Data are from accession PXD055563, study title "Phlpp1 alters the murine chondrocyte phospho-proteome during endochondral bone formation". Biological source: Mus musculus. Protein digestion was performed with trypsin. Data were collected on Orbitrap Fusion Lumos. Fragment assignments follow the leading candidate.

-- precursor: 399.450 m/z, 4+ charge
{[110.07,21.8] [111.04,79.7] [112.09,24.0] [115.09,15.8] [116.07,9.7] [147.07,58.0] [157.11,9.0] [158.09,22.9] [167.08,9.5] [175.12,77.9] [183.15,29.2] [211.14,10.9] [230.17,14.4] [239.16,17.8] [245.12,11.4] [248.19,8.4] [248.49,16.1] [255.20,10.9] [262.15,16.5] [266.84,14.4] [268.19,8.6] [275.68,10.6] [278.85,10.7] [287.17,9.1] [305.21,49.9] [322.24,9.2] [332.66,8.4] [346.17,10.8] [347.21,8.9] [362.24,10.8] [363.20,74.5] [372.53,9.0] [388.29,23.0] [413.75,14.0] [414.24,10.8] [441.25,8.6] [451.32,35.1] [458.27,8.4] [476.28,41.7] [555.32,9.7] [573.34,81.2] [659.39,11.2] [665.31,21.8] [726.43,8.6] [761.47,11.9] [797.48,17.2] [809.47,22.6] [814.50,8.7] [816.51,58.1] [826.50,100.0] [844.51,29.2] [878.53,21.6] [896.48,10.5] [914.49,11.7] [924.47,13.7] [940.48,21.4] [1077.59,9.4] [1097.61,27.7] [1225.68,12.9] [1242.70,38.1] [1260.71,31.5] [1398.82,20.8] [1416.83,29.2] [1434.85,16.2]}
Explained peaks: 112.09 imm. R-NH3 | 157.11 y1-H2O | 158.09 y1-NH3 | 175.12 y1 | 245.12 y2-NH3 | 262.15 y2 | 287.17 y5^2 | 305.21 cleaved tag | 346.17 y3-NH3 | 362.24 b1 | 363.20 y3 | 458.27 y4-H2O | 476.28 y4 | 555.32 y5-H2O | 573.34 y5 | 924.47 b5-H3PO4
Top candidate: [TMTpro]-GRS[Phospho]RT[Phospho]PLTSR
How sure: 0.99
Could also be: none found
Molecular formula: C53[13C]7H110N20[15N]2O24P2; Calculated mass: 1593.7714 Da; Explained intensity: 32%; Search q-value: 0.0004; Protein match: Serine/arginine repetitive matrix protein 2 (Srrm2, Q8BTI8); Residues: 1796-1805; Protein's organism: Mus musculus; Measured neutral mass: 1593.771 Da; Order taken from the database: R2-T5